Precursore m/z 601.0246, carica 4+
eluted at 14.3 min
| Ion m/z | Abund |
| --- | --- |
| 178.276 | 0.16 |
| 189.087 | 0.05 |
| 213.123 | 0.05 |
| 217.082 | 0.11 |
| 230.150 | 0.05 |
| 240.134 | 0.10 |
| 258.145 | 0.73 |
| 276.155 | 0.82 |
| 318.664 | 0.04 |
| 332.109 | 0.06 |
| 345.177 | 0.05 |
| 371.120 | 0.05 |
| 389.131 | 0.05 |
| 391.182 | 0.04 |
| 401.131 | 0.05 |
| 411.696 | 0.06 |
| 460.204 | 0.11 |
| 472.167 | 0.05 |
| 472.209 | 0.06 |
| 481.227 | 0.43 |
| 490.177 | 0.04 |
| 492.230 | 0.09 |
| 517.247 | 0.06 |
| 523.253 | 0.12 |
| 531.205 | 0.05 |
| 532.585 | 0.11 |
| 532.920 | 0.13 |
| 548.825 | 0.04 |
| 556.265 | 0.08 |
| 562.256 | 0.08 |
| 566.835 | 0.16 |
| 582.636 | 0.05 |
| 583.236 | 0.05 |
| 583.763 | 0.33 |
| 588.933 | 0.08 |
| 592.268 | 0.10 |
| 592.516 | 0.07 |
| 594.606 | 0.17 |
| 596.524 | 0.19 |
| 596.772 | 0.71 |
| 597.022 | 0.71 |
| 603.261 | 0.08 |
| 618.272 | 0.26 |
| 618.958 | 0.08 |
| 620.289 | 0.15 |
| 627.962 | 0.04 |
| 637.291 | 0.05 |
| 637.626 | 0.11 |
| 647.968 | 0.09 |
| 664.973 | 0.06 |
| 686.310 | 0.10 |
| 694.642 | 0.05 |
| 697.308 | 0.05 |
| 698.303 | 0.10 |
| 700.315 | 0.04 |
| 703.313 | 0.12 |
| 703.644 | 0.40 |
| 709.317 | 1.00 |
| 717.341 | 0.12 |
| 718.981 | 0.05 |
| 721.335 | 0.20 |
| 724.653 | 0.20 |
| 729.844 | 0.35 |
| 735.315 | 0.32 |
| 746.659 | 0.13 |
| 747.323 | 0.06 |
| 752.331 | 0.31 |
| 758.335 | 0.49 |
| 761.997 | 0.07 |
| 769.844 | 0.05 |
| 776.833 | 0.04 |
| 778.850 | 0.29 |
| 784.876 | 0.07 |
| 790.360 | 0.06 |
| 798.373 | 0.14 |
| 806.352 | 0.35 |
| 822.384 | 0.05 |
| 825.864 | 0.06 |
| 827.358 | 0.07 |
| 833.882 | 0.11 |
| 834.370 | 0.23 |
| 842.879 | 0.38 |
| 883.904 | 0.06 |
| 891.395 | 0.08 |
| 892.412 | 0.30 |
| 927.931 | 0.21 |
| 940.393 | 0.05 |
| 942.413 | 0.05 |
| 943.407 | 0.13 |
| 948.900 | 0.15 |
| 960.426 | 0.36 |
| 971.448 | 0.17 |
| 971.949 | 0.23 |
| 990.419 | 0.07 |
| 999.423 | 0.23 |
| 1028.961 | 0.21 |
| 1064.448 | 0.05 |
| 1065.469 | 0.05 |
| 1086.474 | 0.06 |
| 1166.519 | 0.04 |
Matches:
#1 KTDDSAVQDVRNEHADQTDEK: 99%
PTMs: none | Chemical formula: C95H153N31O42 | Explained intensity: 75% | Cleavages seen: 17 of 20 | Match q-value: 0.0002 | From protein: DDK kinase regulatory subunit DBF4 (DBF4, P32325) | Location: 396-416 | Protein's organism: Saccharomyces cerevisiae | Observed mass: 2400.069 Da | Order not shown by the fragments: V10-E13
Fragment ions:
y2 276.155
y3 391.182
y4 492.230
y5 620.289
y6 735.315
y7 806.352
y8 943.407
y8 2+ 472.209
y12 2+ 721.335
y12 3+ 481.227
y13 2+ 778.850
y14 2+ 842.879
y14 3+ 562.256
y15 2+ 892.412
y16 2+ 927.931
y16 3+ 618.958
y17 2+ 971.448
y17 3+ 647.968
y18 2+ 1028.961
y18 3+ 686.310
y19 2+ 1086.474
y19 3+ 724.653
y20 3+ 758.335
b2 230.150
b3 345.177
b4 460.204
b6 618.272
b7 717.341
b9 960.426
b13 2+ 729.844
b14 2+ 798.373
b14 3+ 532.585
b15 3+ 556.265
b16 3+ 594.606
b17 3+ 637.291
b19 3+ 709.317
b20 3+ 752.331
y2-H2O 258.145
y5-NH3 603.261
y13-H2O 2+ 769.844
y14-NH3 2+ 834.370
y15-NH3 2+ 883.904
b2-NH3 213.123
b7-NH3 700.315
b9-H2O 942.413
precursor-H2O 4+ 596.524
precursor-NH3 4+ 596.772
int. TD-CO 189.087
int. TD 217.082
int. TDD 332.109
int. DDSA 389.131
b14 3+ isotope 532.920
precursor-NH3 4+ isotope 597.022
b17 3+ isotope 637.626
y17 2+ isotope 971.949

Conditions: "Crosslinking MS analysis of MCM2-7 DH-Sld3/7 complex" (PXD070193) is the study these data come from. Source species: Saccharomyces cerevisiae. Sample details: run type: fraction series; material: purified MCM2-7 double hexamer-Sld3/Sld7 protein complex; treatment: BS3 crosslinking; dose: 5 mM BS3; extract: tryptic peptides, size exclusion enriched crosslinked peptides; fraction: SEC fraction 10. Digest: trypsin. Measurements were performed with Orbitrap Fusion Lumos as the instrument.